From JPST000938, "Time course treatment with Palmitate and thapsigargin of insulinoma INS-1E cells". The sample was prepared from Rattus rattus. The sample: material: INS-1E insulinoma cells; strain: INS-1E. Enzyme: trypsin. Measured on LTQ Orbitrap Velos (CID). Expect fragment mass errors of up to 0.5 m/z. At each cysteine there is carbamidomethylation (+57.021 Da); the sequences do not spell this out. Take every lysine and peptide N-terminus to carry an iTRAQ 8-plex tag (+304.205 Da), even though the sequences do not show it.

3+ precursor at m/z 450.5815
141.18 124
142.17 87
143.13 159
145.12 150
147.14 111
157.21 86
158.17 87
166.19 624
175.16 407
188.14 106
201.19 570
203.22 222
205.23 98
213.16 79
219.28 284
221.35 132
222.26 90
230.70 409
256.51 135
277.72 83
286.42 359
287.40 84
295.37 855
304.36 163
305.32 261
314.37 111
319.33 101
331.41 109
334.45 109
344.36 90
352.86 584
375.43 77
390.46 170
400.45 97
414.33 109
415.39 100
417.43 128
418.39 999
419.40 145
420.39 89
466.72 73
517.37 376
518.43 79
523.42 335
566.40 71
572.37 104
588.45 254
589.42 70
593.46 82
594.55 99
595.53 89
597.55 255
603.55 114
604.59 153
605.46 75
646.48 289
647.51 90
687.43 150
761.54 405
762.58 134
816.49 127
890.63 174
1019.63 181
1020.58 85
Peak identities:
175.16  y1 +R
331.41  y2 +R
166.19  y2²⁺
230.70  y3²⁺ +E
589.42  y4 +E
295.37  y4²⁺
352.86  y5²⁺ +D
417.43  y6²⁺ +E
466.72  y7²⁺ +V
418.39  b1 +L
517.37  b2 +V
646.48  b3 +E
761.54  b4 +D
890.63  b5 +E
1019.63  b6 +E
588.45  b7²⁺ +R
157.21  y1-H2O
158.17  y1-NH3
572.37  y4-NH3
286.42  y4-H2O²⁺
687.43  y5-NH3
390.46  a1
419.40  b1 13C
518.43  b2 13C
647.51  b3 13C
762.58  b4 13C
1020.58  b6 13C
Top candidate: LVEDEERR (confidence 99%)
PTMs: only the fixed ones
Precursor error: -2.0 ppm
Share of listed intensity explained: 59%
Cleavages seen: 7 of 7
Source protein: Cytoplasmic dynein 1 heavy chain 1 (Dync1h1, P38650)
Location: 2835-2842
Order not fixed by the main ion series: none